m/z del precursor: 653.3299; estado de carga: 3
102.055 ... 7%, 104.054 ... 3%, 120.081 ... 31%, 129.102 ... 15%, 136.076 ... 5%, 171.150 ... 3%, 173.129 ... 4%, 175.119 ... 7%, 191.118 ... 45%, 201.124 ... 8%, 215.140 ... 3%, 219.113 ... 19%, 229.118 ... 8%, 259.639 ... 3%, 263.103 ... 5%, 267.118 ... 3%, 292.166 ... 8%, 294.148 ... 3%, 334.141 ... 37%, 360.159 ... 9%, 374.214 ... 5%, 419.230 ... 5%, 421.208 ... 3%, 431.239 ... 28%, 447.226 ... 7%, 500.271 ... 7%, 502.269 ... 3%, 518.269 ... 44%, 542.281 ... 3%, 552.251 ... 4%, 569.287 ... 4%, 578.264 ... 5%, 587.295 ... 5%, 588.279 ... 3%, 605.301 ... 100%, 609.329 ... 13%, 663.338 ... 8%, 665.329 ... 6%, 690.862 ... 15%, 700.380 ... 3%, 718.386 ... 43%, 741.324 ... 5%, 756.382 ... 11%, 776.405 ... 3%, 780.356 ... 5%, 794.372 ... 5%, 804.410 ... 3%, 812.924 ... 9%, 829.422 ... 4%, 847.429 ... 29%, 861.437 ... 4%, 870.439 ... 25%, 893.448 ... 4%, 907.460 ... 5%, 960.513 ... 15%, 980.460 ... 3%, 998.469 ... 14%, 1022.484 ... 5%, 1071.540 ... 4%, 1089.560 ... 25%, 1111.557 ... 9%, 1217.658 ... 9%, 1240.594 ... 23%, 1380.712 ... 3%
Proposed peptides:
#1 AFDLMYKELEISSGAQR	confident
Modifications: none | Calculated mass: 1956.9615 Da | Backbone bonds with an ion: 14 of 16 | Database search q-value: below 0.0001 | From protein: Aspartate--tRNA(Asp/Asn) ligase (aspS, Q6LWU0) | Position in protein: 352-368 | Taxon: Methanococcus maripaludis
Labelled peaks:
102.055 ... 7% = immonium E, 104.054 ... 3% = immonium M, 120.081 ... 31% = immonium F, 129.102 ... 15% = unassigned, 136.076 ... 5% = immonium Y, 171.150 ... 3% = unassigned, 173.129 ... 4% = IS-CO internal, 175.119 ... 7% = y1, 191.118 ... 45% = a2, 201.124 ... 8% = IS internal, 215.140 ... 3% = unassigned, 219.113 ... 19% = b2, 229.118 ... 8% = DL internal, 259.639 ... 3% = y5²⁺, 263.103 ... 5% = FD internal, 267.118 ... 3% = unassigned, 292.166 ... 8% = YK internal, 294.148 ... 3% = y6-H2O²⁺, 334.141 ... 37% = b3, 360.159 ... 9% = DLM internal, 374.214 ... 5% = y3, 419.230 ... 5% = a4, 421.208 ... 3% = YKE internal, 431.239 ... 28% = y4, 447.226 ... 7% = b4, 500.271 ... 7% = KELE internal, 502.269 ... 3% = unassigned, 518.269 ... 44% = y5, 542.281 ... 3% = y14³⁺, 552.251 ... 4% = MYKE internal, 569.287 ... 4% = unassigned, 578.264 ... 5% = b5, 587.295 ... 5% = y6-H2O, 588.279 ... 3% = y6-NH3, 605.301 ... 100% = y6, 609.329 ... 13% = y11²⁺, 663.338 ... 8% = unassigned, 665.329 ... 6% = unassigned, 690.862 ... 15% = y12²⁺, 700.380 ... 3% = y7-H2O, 718.386 ... 43% = y7, 741.324 ... 5% = b6, 756.382 ... 11% = y13²⁺, 776.405 ... 3% = unassigned, 780.356 ... 5% = unassigned, 794.372 ... 5% = unassigned, 804.410 ... 3% = y14-NH3²⁺, 812.924 ... 9% = y14²⁺, 829.422 ... 4% = y8-H2O, 847.429 ... 29% = y8, 861.437 ... 4% = y15-H2O²⁺, 870.439 ... 25% = y15²⁺, 893.448 ... 4% = unassigned, 907.460 ... 5% = unassigned, 960.513 ... 15% = y9, 980.460 ... 3% = b8-H2O, 998.469 ... 14% = b8, 1022.484 ... 5% = unassigned, 1071.540 ... 4% = y10-H2O, 1089.560 ... 25% = y10, 1111.557 ... 9% = b9, 1217.658 ... 9% = y11, 1240.594 ... 23% = b10, 1380.712 ... 3% = y12

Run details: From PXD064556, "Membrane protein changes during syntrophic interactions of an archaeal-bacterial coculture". Organisms in this study: Nitratidesulfovibrio vulgaris str. Hildenborough and Methanococcus maripaludis S2. Sample conditions: treatment: monoculture; material: whole cells; medium: CCMA medium, anaerobic, 37 °C; time: stationary phase. Peptides were generated by digestion with trypsin. Instrument: Orbitrap Exploris 480; fragmentation: HCD.